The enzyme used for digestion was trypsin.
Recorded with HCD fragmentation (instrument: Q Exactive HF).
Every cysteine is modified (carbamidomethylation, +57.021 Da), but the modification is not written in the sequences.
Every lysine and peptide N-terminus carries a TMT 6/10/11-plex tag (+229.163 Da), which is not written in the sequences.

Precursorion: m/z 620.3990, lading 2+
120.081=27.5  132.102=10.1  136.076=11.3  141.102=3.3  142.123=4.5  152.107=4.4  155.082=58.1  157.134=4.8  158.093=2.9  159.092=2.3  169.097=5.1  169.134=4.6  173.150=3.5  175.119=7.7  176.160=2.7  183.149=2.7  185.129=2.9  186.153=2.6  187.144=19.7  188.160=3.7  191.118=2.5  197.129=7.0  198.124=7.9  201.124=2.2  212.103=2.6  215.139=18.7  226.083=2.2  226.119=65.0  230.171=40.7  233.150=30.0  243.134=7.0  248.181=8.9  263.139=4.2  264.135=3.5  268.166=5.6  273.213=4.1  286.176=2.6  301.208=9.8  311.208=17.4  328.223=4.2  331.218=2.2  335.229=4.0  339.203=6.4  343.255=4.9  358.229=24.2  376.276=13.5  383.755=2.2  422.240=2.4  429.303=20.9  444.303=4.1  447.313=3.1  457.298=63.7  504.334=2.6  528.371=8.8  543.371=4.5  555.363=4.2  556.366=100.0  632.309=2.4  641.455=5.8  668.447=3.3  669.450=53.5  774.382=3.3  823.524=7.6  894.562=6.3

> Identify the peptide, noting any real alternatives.
1. AGVVLPGALTL (almost certain)

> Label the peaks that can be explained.
y1 at 132.10, y2 at 233.15, b1 at 301.21, b2 at 358.23, b3 at 457.30, b4 at 556.37, b5 at 669.45, b7 at 823.52, b8 at 894.56, y2-18 at 215.14, y3-18 at 328.22, a1 at 273.21, a3 at 429.30, a4 at 528.37, a5 at 641.46, PG internal at 155.08, AL-28 internal at 157.13, AL internal at 185.13, PGA internal at 226.12, LPG internal at 268.17, ALT internal at 286.18, LPGA internal at 339.20, intact tag at 230.17

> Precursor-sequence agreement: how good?
Since the calculated m/z is 620.3973, the error works out to +2.7 ppm.

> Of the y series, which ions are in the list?
y1 and y2.